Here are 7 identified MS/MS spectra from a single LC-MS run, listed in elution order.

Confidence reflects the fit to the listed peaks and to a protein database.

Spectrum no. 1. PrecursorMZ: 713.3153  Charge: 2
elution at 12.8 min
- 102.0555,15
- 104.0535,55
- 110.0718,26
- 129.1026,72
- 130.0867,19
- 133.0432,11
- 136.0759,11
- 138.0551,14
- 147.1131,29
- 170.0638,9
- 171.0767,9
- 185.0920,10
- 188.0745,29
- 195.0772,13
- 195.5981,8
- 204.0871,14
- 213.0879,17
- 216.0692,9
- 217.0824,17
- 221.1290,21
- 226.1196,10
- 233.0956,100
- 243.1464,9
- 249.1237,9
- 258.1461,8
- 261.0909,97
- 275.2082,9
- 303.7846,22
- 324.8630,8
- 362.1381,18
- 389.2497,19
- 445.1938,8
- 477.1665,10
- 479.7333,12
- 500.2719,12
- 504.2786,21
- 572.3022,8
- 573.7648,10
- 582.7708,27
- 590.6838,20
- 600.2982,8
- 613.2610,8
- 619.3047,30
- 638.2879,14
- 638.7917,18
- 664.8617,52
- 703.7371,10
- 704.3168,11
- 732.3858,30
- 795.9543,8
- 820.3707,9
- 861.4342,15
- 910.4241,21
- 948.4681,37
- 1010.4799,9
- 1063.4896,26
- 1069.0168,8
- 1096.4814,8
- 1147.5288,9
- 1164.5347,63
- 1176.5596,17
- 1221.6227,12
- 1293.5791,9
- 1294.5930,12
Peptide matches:
  METDSELDDNKK picked at isotope +1, probability 0.99
Calculated mass: 1423.6137 Da
Interpreted peaks:
- 102.0555,15 [immonium E]
- 104.0535,55 [immonium M]
- 110.0718,26 [?]
- 129.1026,72 [y1-H2O]
- 130.0867,19 [y1-NH3]
- 133.0432,11 [?]
- 136.0759,11 [?]
- 138.0551,14 [?]
- 147.1131,29 [y1]
- 170.0638,9 [?]
- 171.0767,9 [?]
- 185.0920,10 [?]
- 188.0745,29 [?]
- 195.0772,13 [?]
- 195.5981,8 [?]
- 204.0871,14 [?]
- 213.0879,17 [?]
- 216.0692,9 [?]
- 217.0824,17 [internal-TD]
- 221.1290,21 [?]
- 226.1196,10 [?]
- 233.0956,100 [a2]
- 243.1464,9 [internal-NK]
- 249.1237,9 [?]
- 258.1461,8 [?]
- 261.0909,97 [b2]
- 275.2082,9 [y2]
- 303.7846,22 [?]
- 324.8630,8 [?]
- 362.1381,18 [b3]
- 389.2497,19 [y3]
- 445.1938,8 [internal-DSEL]
- 477.1665,10 [b4]
- 479.7333,12 [?]
- 500.2719,12 [?]
- 504.2786,21 [y4]
- 572.3022,8 [?]
- 573.7648,10 [y10-H2O^2+]
- 582.7708,27 [y10^2+]
- 590.6838,20 [?]
- 600.2982,8 [?]
- 613.2610,8 [?]
- 619.3047,30 [y5]
- 638.2879,14 [y11-H2O^2+]
- 638.7917,18 [y11-H2O^2+ 13C]
- 664.8617,52 [?]
- 703.7371,10 [?]
- 704.3168,11 [?]
- 732.3858,30 [y6]
- 795.9543,8 [?]
- 820.3707,9 [?]
- 861.4342,15 [y7]
- 910.4241,21 [?]
- 948.4681,37 [y8]
- 1010.4799,9 [?]
- 1063.4896,26 [y9]
- 1069.0168,8 [?]
- 1096.4814,8 [?]
- 1147.5288,9 [?]
- 1164.5347,63 [y10]
- 1176.5596,17 [?]
- 1221.6227,12 [?]
- 1293.5791,9 [y11]
- 1294.5930,12 [y11 13C]

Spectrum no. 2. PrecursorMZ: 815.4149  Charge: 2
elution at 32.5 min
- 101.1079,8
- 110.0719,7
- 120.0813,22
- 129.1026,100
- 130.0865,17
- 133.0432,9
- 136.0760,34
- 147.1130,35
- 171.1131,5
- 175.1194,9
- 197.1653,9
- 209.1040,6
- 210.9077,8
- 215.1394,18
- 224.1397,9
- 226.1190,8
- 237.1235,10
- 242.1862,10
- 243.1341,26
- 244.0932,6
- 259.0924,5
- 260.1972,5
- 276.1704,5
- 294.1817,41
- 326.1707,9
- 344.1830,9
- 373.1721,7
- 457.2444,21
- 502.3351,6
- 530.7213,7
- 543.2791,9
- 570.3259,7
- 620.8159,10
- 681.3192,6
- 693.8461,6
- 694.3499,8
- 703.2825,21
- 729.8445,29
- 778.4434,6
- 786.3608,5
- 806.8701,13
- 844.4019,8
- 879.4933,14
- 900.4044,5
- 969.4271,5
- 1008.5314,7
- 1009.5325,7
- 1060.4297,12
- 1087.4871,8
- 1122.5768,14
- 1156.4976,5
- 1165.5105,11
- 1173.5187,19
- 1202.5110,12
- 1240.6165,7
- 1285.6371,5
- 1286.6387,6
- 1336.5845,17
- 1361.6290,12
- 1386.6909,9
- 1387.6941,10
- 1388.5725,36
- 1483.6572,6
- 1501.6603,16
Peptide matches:
  LETYNETFENKIK picked at isotope +1, probability 0.99
Calculated mass: 1627.8094 Da
Interpreted peaks:
- 101.1079,8 [immonium K]
- 110.0719,7 [?]
- 120.0813,22 [immonium F]
- 129.1026,100 [y1-H2O]
- 130.0865,17 [y1-NH3]
- 133.0432,9 [?]
- 136.0760,34 [immonium Y]
- 147.1130,35 [y1]
- 171.1131,5 [?]
- 175.1194,9 [?]
- 197.1653,9 [?]
- 209.1040,6 [?]
- 210.9077,8 [?]
- 215.1394,18 [a2]
- 224.1397,9 [?]
- 226.1190,8 [?]
- 237.1235,10 [?]
- 242.1862,10 [y2-H2O]
- 243.1341,26 [b2]
- 244.0932,6 [?]
- 259.0924,5 [?]
- 260.1972,5 [y2]
- 276.1704,5 [?]
- 294.1817,41 [?]
- 326.1707,9 [b3-H2O]
- 344.1830,9 [b3]
- 373.1721,7 [?]
- 457.2444,21 [?]
- 502.3351,6 [y4]
- 530.7213,7 [?]
- 543.2791,9 [?]
- 570.3259,7 [?]
- 620.8159,10 [?]
- 681.3192,6 [?]
- 693.8461,6 [y11^2+]
- 694.3499,8 [y11^2+ 13C]
- 703.2825,21 [?]
- 729.8445,29 [?]
- 778.4434,6 [y6]
- 786.3608,5 [?]
- 806.8701,13 [?]
- 844.4019,8 [?]
- 879.4933,14 [y7]
- 900.4044,5 [?]
- 969.4271,5 [?]
- 1008.5314,7 [y8]
- 1009.5325,7 [y8 13C]
- 1060.4297,12 [?]
- 1087.4871,8 [?]
- 1122.5768,14 [y9]
- 1156.4976,5 [?]
- 1165.5105,11 [?]
- 1173.5187,19 [?]
- 1202.5110,12 [?]
- 1240.6165,7 [?]
- 1285.6371,5 [y10]
- 1286.6387,6 [y10 13C]
- 1336.5845,17 [?]
- 1361.6290,12 [?]
- 1386.6909,9 [y11]
- 1387.6941,10 [y11 13C]
- 1388.5725,36 [?]
- 1483.6572,6 [?]
- 1501.6603,16 [?]

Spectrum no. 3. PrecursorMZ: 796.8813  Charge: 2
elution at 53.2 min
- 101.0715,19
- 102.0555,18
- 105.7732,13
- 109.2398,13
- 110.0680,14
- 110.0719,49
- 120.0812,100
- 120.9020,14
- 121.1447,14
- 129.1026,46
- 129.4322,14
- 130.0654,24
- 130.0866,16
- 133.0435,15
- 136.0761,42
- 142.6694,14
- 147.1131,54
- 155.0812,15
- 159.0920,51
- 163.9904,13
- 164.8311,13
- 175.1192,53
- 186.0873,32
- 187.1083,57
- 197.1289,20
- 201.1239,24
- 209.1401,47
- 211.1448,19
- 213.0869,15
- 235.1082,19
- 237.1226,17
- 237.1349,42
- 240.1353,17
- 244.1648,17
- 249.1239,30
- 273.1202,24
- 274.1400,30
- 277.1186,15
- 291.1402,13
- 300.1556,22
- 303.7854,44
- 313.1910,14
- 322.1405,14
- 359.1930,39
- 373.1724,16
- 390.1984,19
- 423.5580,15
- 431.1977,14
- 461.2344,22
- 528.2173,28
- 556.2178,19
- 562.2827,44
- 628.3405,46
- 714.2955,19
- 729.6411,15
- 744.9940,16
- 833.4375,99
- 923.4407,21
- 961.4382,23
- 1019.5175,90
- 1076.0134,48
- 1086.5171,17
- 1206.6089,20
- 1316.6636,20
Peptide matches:
  ANSNWWGTITANEK picked at isotope +1, probability 0.99
Calculated mass: 1590.7427 Da
Interpreted peaks:
- 101.0715,19 [?]
- 102.0555,18 [immonium E]
- 105.7732,13 [?]
- 109.2398,13 [?]
- 110.0680,14 [?]
- 110.0719,49 [?]
- 120.0812,100 [?]
- 120.9020,14 [?]
- 121.1447,14 [?]
- 129.1026,46 [y1-H2O]
- 129.4322,14 [?]
- 130.0654,24 [?]
- 130.0866,16 [y1-NH3]
- 133.0435,15 [?]
- 136.0761,42 [?]
- 142.6694,14 [?]
- 147.1131,54 [y1]
- 155.0812,15 [?]
- 159.0920,51 [immonium W]
- 163.9904,13 [?]
- 164.8311,13 [?]
- 175.1192,53 [?]
- 186.0873,32 [b2]
- 187.1083,57 [?]
- 197.1289,20 [?]
- 201.1239,24 [?]
- 209.1401,47 [?]
- 211.1448,19 [?]
- 213.0869,15 [?]
- 235.1082,19 [?]
- 237.1226,17 [?]
- 237.1349,42 [?]
- 240.1353,17 [?]
- 244.1648,17 [?]
- 249.1239,30 [?]
- 273.1202,24 [b3]
- 274.1400,30 [?]
- 277.1186,15 [?]
- 291.1402,13 [?]
- 300.1556,22 [?]
- 303.7854,44 [?]
- 313.1910,14 [?]
- 322.1405,14 [?]
- 359.1930,39 [?]
- 373.1724,16 [y3-NH3]
- 390.1984,19 [y3]
- 423.5580,15 [?]
- 431.1977,14 [?]
- 461.2344,22 [y4]
- 528.2173,28 [?]
- 556.2178,19 [b5-NH3]
- 562.2827,44 [y5]
- 628.3405,46 [?]
- 714.2955,19 [?]
- 729.6411,15 [?]
- 744.9940,16 [?]
- 833.4375,99 [y8]
- 923.4407,21 [?]
- 961.4382,23 [?]
- 1019.5175,90 [y9]
- 1076.0134,48 [?]
- 1086.5171,17 [?]
- 1206.6089,20 [?]
- 1316.6636,20 [?]

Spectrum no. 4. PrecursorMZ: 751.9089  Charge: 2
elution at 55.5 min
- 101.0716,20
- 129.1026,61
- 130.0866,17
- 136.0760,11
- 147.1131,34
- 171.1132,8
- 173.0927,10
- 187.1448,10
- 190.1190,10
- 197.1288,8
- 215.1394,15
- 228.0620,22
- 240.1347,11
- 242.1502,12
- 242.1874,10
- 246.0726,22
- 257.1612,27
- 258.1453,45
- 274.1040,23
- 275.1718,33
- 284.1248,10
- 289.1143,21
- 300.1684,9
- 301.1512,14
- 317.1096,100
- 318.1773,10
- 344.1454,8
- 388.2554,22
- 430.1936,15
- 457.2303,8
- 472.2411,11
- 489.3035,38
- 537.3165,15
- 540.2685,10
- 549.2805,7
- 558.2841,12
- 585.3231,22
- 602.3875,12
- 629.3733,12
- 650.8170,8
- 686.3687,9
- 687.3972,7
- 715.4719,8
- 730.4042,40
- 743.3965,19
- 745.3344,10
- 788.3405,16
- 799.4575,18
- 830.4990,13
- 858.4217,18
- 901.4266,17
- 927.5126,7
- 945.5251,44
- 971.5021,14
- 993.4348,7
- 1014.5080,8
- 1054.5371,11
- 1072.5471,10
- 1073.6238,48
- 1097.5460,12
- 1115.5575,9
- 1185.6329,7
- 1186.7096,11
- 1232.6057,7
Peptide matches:
  [+43.0058]-SDALKDDIITLQK, probability 0.90
Calculated mass: 1501.7988 Da
Interpreted peaks:
- 101.0716,20 [immonium Q]
- 129.1026,61 [y1-H2O]
- 130.0866,17 [y1-NH3]
- 136.0760,11 [?]
- 147.1131,34 [y1]
- 171.1132,8 [?]
- 173.0927,10 [?]
- 187.1448,10 [internal-IT-CO]
- 190.1190,10 [?]
- 197.1288,8 [internal-IT-H2O]
- 215.1394,15 [internal-IT]
- 228.0620,22 [b2-H2O]
- 240.1347,11 [?]
- 242.1502,12 [internal-LQ]
- 242.1874,10 [internal-LK]
- 246.0726,22 [b2]
- 257.1612,27 [y2-H2O]
- 258.1453,45 [y2-NH3]
- 274.1040,23 [?]
- 275.1718,33 [y2]
- 284.1248,10 [?]
- 289.1143,21 [a3]
- 300.1684,9 [?]
- 301.1512,14 [?]
- 317.1096,100 [b3]
- 318.1773,10 [?]
- 344.1454,8 [internal-DDI]
- 388.2554,22 [y3]
- 430.1936,15 [b4]
- 457.2303,8 [internal-DDII]
- 472.2411,11 [internal-LKDD]
- 489.3035,38 [y4]
- 537.3165,15 [y9^2+]
- 540.2685,10 [?]
- 549.2805,7 [b10-H2O^2+]
- 558.2841,12 [b5]
- 585.3231,22 [?]
- 602.3875,12 [y5]
- 629.3733,12 [y11^2+]
- 650.8170,8 [?]
- 686.3687,9 [?]
- 687.3972,7 [?]
- 715.4719,8 [y6]
- 730.4042,40 [?]
- 743.3965,19 [parent-NH3^2+]
- 745.3344,10 [?]
- 788.3405,16 [b7]
- 799.4575,18 [?]
- 830.4990,13 [y7]
- 858.4217,18 [?]
- 901.4266,17 [b8]
- 927.5126,7 [y8-H2O]
- 945.5251,44 [y8]
- 971.5021,14 [?]
- 993.4348,7 [?]
- 1014.5080,8 [b9]
- 1054.5371,11 [?]
- 1072.5471,10 [?]
- 1073.6238,48 [y9]
- 1097.5460,12 [b10-H2O]
- 1115.5575,9 [b10]
- 1185.6329,7 [?]
- 1186.7096,11 [y10]
- 1232.6057,7 [?]

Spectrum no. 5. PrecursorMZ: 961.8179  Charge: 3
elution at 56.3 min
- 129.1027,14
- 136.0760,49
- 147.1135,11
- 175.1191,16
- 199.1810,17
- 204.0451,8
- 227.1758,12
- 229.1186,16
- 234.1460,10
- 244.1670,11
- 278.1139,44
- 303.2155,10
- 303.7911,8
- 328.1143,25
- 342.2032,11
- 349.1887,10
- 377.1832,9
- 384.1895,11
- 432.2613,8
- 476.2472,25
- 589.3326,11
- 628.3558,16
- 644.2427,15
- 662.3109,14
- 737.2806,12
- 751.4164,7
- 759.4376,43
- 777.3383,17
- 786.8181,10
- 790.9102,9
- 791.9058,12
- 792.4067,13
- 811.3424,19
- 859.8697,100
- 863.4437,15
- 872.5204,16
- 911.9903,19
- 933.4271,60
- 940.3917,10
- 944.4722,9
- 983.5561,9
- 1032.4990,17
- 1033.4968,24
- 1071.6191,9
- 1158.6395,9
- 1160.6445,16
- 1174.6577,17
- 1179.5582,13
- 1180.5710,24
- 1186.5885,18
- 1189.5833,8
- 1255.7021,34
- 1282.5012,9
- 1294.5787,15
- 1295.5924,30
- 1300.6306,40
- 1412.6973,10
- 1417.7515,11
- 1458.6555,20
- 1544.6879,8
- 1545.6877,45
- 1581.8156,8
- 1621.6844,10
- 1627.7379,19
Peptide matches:
  LLESLREC[+57.0215]ANNPDDPSAQLGLINQSK picked at isotope +1, probability 0.90
Calculated mass: 2881.4240 Da
Interpreted peaks:
- 129.1027,14 [y1-H2O]
- 136.0760,49 [?]
- 147.1135,11 [y1]
- 175.1191,16 [?]
- 199.1810,17 [a2]
- 204.0451,8 [?]
- 227.1758,12 [b2]
- 229.1186,16 [?]
- 234.1460,10 [y2]
- 244.1670,11 [?]
- 278.1139,44 [?]
- 303.2155,10 [?]
- 303.7911,8 [?]
- 328.1143,25 [internal-PDD]
- 342.2032,11 [?]
- 349.1887,10 [?]
- 377.1832,9 [?]
- 384.1895,11 [internal-PSAQ]
- 432.2613,8 [?]
- 476.2472,25 [y4]
- 589.3326,11 [y5]
- 628.3558,16 [y12^2+]
- 644.2427,15 [?]
- 662.3109,14 [?]
- 737.2806,12 [?]
- 751.4164,7 [?]
- 759.4376,43 [y7]
- 777.3383,17 [?]
- 786.8181,10 [?]
- 790.9102,9 [?]
- 791.9058,12 [y15^2+]
- 792.4067,13 [y15^2+ 13C]
- 811.3424,19 [?]
- 859.8697,100 [?]
- 863.4437,15 [?]
- 872.5204,16 [y8]
- 911.9903,19 [?]
- 933.4271,60 [b17-NH3^2+]
- 940.3917,10 [?]
- 944.4722,9 [?]
- 983.5561,9 [y9-NH3]
- 1032.4990,17 [?]
- 1033.4968,24 [?]
- 1071.6191,9 [y10]
- 1158.6395,9 [y11]
- 1160.6445,16 [?]
- 1174.6577,17 [?]
- 1179.5582,13 [?]
- 1180.5710,24 [?]
- 1186.5885,18 [b10]
- 1189.5833,8 [?]
- 1255.7021,34 [y12]
- 1282.5012,9 [?]
- 1294.5787,15 [?]
- 1295.5924,30 [?]
- 1300.6306,40 [b11]
- 1412.6973,10 [?]
- 1417.7515,11 [?]
- 1458.6555,20 [?]
- 1544.6879,8 [?]
- 1545.6877,45 [?]
- 1581.8156,8 [?]
- 1621.6844,10 [?]
- 1627.7379,19 [b14]

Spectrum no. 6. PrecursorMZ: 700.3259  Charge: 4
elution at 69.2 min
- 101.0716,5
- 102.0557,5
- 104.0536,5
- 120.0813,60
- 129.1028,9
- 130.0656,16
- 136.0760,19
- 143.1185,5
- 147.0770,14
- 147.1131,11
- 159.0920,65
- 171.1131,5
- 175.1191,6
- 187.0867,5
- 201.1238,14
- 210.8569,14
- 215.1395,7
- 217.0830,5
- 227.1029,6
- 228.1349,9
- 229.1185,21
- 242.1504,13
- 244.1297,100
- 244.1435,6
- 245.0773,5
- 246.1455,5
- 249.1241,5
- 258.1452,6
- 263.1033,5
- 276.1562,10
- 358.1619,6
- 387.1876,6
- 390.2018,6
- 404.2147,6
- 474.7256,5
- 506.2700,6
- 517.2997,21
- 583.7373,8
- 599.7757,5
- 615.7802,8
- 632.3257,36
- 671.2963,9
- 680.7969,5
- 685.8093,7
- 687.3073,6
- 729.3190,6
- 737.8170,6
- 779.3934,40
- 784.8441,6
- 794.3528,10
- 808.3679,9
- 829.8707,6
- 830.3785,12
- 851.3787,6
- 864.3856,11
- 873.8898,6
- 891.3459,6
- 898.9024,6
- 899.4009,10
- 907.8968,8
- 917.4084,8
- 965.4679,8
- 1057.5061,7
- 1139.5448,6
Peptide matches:
  IDEPFESDRHFVDASSWFDLQEK picked at isotope +1, probability 0.99
Calculated mass: 2796.2667 Da
Interpreted peaks:
- 101.0716,5 [immonium Q]
- 102.0557,5 [immonium E]
- 104.0536,5 [?]
- 120.0813,60 [immonium F]
- 129.1028,9 [y1-H2O]
- 130.0656,16 [y2-NH3^2+]
- 136.0760,19 [?]
- 143.1185,5 [?]
- 147.0770,14 [?]
- 147.1131,11 [y1]
- 159.0920,65 [immonium W]
- 171.1131,5 [?]
- 175.1191,6 [?]
- 187.0867,5 [?]
- 201.1238,14 [a2]
- 210.8569,14 [?]
- 215.1395,7 [?]
- 217.0830,5 [internal-ES]
- 227.1029,6 [internal-EP]
- 228.1349,9 [?]
- 229.1185,21 [b2]
- 242.1504,13 [internal-LQ]
- 244.1297,100 [?]
- 244.1435,6 [?]
- 245.0773,5 [internal-DE]
- 246.1455,5 [?]
- 249.1241,5 [?]
- 258.1452,6 [y2-H2O]
- 263.1033,5 [internal-FD]
- 276.1562,10 [y2]
- 358.1619,6 [b3]
- 387.1876,6 [y3-NH3]
- 390.2018,6 [y6^2+]
- 404.2147,6 [y3]
- 474.7256,5 [y7-NH3^2+]
- 506.2700,6 [?]
- 517.2997,21 [y4]
- 583.7373,8 [?]
- 599.7757,5 [?]
- 615.7802,8 [?]
- 632.3257,36 [y5]
- 671.2963,9 [?]
- 680.7969,5 [?]
- 685.8093,7 [?]
- 687.3073,6 [b11^2+]
- 729.3190,6 [?]
- 737.8170,6 [?]
- 779.3934,40 [y6]
- 784.8441,6 [?]
- 794.3528,10 [b13^2+]
- 808.3679,9 [?]
- 829.8707,6 [b14^2+]
- 830.3785,12 [b14^2+ 13C]
- 851.3787,6 [?]
- 864.3856,11 [b15-H2O^2+]
- 873.8898,6 [?]
- 891.3459,6 [?]
- 898.9024,6 [?]
- 899.4009,10 [?]
- 907.8968,8 [b16-H2O^2+]
- 917.4084,8 [?]
- 965.4679,8 [y7]
- 1057.5061,7 [?]
- 1139.5448,6 [y9]

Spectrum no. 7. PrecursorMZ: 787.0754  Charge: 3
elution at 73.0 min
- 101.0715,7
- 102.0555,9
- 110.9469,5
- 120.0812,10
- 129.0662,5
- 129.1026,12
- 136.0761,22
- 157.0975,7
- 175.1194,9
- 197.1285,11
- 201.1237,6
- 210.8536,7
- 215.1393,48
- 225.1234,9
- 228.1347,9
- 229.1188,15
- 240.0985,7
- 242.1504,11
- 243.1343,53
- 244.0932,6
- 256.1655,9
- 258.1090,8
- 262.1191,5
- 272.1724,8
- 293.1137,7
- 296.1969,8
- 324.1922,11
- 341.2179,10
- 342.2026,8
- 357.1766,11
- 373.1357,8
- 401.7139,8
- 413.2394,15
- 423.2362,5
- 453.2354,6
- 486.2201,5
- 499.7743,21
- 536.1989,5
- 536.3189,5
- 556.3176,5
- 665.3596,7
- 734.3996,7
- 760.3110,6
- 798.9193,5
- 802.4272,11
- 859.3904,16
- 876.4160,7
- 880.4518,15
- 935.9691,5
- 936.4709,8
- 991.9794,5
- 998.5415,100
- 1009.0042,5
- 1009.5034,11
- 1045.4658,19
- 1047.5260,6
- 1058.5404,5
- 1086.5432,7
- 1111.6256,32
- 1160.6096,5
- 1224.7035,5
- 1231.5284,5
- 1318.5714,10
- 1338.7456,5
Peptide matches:
  ELVEQYEENILPVHELFTR picked at isotope +1, probability 0.99
Calculated mass: 2357.1903 Da
Interpreted peaks:
- 101.0715,7 [immonium Q]
- 102.0555,9 [a1]
- 110.9469,5 [?]
- 120.0812,10 [immonium F]
- 129.0662,5 [?]
- 129.1026,12 [?]
- 136.0761,22 [immonium Y]
- 157.0975,7 [?]
- 175.1194,9 [y1]
- 197.1285,11 [internal-PV]
- 201.1237,6 [internal-VE-CO]
- 210.8536,7 [?]
- 215.1393,48 [a2]
- 225.1234,9 [b2-H2O]
- 228.1347,9 [internal-NI]
- 229.1188,15 [internal-VE]
- 240.0985,7 [internal-EQ-H2O]
- 242.1504,11 [?]
- 243.1343,53 [b2]
- 244.0932,6 [internal-EN]
- 256.1655,9 [?]
- 258.1090,8 [internal-EQ]
- 262.1191,5 [?]
- 272.1724,8 [?]
- 293.1137,7 [internal-YE]
- 296.1969,8 [?]
- 324.1922,11 [b3-H2O]
- 341.2179,10 [internal-NIL]
- 342.2026,8 [b3]
- 357.1766,11 [internal-VEQ]
- 373.1357,8 [internal-EEN]
- 401.7139,8 [y6^2+]
- 413.2394,15 [?]
- 423.2362,5 [y3]
- 453.2354,6 [b4-H2O]
- 486.2201,5 [internal-EENI]
- 499.7743,21 [y8^2+]
- 536.1989,5 [internal-YEEN]
- 536.3189,5 [y4]
- 556.3176,5 [y9^2+]
- 665.3596,7 [y5]
- 734.3996,7 [y12^2+]
- 760.3110,6 [?]
- 798.9193,5 [y13^2+]
- 802.4272,11 [y6]
- 859.3904,16 [?]
- 876.4160,7 [?]
- 880.4518,15 [y14^2+]
- 935.9691,5 [y15-NH3^2+]
- 936.4709,8 [y15-NH3^2+ 13C]
- 991.9794,5 [?]
- 998.5415,100 [y8]
- 1009.0042,5 [y16^2+]
- 1009.5034,11 [y16^2+ 13C]
- 1045.4658,19 [?]
- 1047.5260,6 [?]
- 1058.5404,5 [y17^2+]
- 1086.5432,7 [?]
- 1111.6256,32 [y9]
- 1160.6096,5 [?]
- 1224.7035,5 [y10]
- 1231.5284,5 [?]
- 1318.5714,10 [?]
- 1338.7456,5 [y11]

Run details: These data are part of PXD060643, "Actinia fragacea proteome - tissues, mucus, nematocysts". The sample was sourced from Actinia fragacea. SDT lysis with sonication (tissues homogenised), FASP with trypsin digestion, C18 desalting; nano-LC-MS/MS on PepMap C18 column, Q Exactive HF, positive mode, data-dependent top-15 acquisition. Conditions of this sample: extract: SDT buffer protein extract, trypsin digest. Digestion was done with trypsin. Fragmentation by HCD; spectra measured on Q Exactive HF.